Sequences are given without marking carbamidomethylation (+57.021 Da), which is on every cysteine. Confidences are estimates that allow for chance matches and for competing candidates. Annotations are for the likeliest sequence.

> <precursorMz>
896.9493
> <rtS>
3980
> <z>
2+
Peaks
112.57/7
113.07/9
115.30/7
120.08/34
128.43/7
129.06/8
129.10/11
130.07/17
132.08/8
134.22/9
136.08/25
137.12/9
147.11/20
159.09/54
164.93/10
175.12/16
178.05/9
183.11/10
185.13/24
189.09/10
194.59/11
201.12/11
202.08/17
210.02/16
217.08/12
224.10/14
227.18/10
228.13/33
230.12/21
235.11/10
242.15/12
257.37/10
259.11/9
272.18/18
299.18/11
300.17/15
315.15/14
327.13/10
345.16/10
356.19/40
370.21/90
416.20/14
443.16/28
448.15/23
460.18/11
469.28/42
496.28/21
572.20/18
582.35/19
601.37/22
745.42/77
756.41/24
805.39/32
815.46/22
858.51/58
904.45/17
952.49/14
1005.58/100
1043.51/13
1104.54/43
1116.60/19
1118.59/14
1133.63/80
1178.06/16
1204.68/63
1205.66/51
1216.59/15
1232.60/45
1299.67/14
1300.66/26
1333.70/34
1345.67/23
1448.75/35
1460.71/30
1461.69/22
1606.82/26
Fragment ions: y1 at 185.13 | y2 at 299.18 | y3 at 356.19 | y4 at 469.28 | y5 at 582.35 | y6 at 745.42 | y7 at 858.51 | y8 at 1005.58 | y9 at 1133.63 | y10 at 1204.68 | y11 at 1333.70 | y12 at 1448.75 | y14 at 1606.82 | b3 at 345.16 | b4 at 460.18 | y9-NH3 at 1116.60 | int. TD-CO at 189.09 | int. TD at 217.08 | int. IL at 227.18 | imm. F at 120.08 | imm. Y at 136.08 | imm. W at 159.09
Possible identities:
  WGTDEAQFIYILGNR[Label:13C(6)15N(4)] 99%
Modifications: a heavy SILAC label on R15; Elemental formula: C76[13C]6H119N17[15N]4O24; Theoretical neutral mass: 1791.8820 Da; Bonds covered: 13 of 14; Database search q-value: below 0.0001; Source protein: Annexin A6 (ANXA6, P08133); Measured neutral mass: 1791.884 Da; Residues the ladder does not order: G2-T3

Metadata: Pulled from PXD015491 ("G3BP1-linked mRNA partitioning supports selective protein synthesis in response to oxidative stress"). Sample source (organism): Homo sapiens. Sample conditions: strain: PC-3; material: cells; extract: streptavidin pull-down of APEX-biotinylated proteins; silac mix: light empty-vector APEX control and heavy APEX-G3BP1. Proteins were subjected to digestion with trypsin. Mass spectrometer: Orbitrap Fusion Lumos. Fragmentation method: HCD.